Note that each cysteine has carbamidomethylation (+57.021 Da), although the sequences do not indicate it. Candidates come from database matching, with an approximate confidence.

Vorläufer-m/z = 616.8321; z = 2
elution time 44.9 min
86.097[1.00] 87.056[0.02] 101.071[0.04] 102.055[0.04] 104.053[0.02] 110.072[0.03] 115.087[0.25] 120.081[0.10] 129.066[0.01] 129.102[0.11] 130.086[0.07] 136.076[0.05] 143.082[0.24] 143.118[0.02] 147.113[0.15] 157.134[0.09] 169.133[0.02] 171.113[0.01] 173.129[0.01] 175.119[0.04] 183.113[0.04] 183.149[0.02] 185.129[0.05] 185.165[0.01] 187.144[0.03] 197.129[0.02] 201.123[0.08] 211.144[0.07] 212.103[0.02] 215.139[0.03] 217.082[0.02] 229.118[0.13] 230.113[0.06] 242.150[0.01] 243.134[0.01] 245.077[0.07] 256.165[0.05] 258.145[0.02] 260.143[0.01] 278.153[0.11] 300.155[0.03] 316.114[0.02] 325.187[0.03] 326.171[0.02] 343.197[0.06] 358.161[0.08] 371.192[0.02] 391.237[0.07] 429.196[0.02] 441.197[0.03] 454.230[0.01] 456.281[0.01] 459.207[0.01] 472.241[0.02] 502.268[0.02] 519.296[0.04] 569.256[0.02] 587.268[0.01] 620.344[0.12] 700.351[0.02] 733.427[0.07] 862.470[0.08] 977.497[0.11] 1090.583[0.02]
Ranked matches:
  AALDELTQIMK [99%]
Chemical formula: C53H93N13O18S
Matched intensity: 84%
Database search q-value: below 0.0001
Protein: N-succinylarginine dihydrolase (astB, B6EQ59)
Protein positions: 425-435
Organism: Aliivibrio salmonicida
Neutral mass: 1231.650 Da
Matched peaks: 86.10 imm(L/I) | 101.07 imm(Q) | 102.06 imm(E) | 104.05 imm(M) | 115.09 a2 | 129.10 y1-H2O | 130.09 y1-NH3 | 143.08 b2 | 147.11 y1 | 157.13 internal-AL-CO | 185.13 internal-AL | 187.14 internal-LT-CO | 197.13 internal-LT-H2O | 201.12 internal-LD-CO | 212.10 internal-TQ-H2O | 215.14 internal-LT | 217.08 internal-DE-CO | 229.12 internal-LD | 230.11 internal-TQ | 242.15 internal-QI | 243.13 internal-EL | 245.08 internal-DE | 256.17 b3 | 260.14 y2-H2O | 278.15 y2 | 300.16 internal-ALD | 343.20 a4 | 358.16 internal-LDE | 371.19 b4 | 391.24 y3 | 429.20 internal-ALDE | 456.28 internal-LTQI | 459.21 internal-DELT | 472.24 internal-ELTQ | 502.27 y4-NH3 | 519.30 y4 | 620.34 y5 | 733.43 y6 | 862.47 y7 | 977.50 y8 | 1090.58 y9

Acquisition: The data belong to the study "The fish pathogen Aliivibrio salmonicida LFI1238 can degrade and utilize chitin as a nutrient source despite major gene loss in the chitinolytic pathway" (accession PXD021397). The sample originates from Aliivibrio salmonicida LFI1238. Sample details: strain: LFI1238; medium: minimal medium with 1% beta-chitin as sole carbon source; time: mid-exponential phase. Protein cleavage by trypsin. Recorded with HCD fragmentation (instrument: Q Exactive).